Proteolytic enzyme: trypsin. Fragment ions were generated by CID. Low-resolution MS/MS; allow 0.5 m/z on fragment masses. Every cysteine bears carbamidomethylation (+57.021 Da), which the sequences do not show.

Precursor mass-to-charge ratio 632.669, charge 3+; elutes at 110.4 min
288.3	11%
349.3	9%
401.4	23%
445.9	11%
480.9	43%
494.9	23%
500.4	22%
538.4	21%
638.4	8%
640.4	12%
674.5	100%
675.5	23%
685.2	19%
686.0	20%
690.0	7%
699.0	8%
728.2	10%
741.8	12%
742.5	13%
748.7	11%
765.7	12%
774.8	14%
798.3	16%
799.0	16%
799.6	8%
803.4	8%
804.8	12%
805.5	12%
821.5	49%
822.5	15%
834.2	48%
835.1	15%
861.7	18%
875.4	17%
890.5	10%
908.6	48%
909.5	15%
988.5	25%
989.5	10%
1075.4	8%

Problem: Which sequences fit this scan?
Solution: YGKPEEGGGLSFSSVLIR, probability 99%

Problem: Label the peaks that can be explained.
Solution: y2 +IR at 288.3, y3 +L at 401.4, y4 +V at 500.4, y6 +SS at 674.5, y7 +F at 821.5, y8 +S at 908.6, y15^2+ at 774.8, b3 +YGK at 349.3, b9 at 875.4, b10 +L at 988.5, b10^2+ at 494.9, b11 +S at 1075.4, b11^2+ at 538.4, b14^2+ +FSS at 699.0, b15^2+ +V at 748.7, b16^2+ +L at 804.8, b17^2+ +I at 861.7, y7-H2O at 803.4, y8-H2O at 890.5, b14-H2O^2+ at 690.0, y6 isotope at 675.5, y7 isotope at 822.5, y8 isotope at 909.5, b10 isotope at 989.5

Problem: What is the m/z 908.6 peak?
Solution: The ion y8 gives the peak at m/z 908.6; it corresponds to the last 8 residues (SFSSVLIR), charge 1+.

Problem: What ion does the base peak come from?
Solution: The annotation at m/z 674.5 is y6, which stands for the last 6 residues (SSVLIR), charge 1+.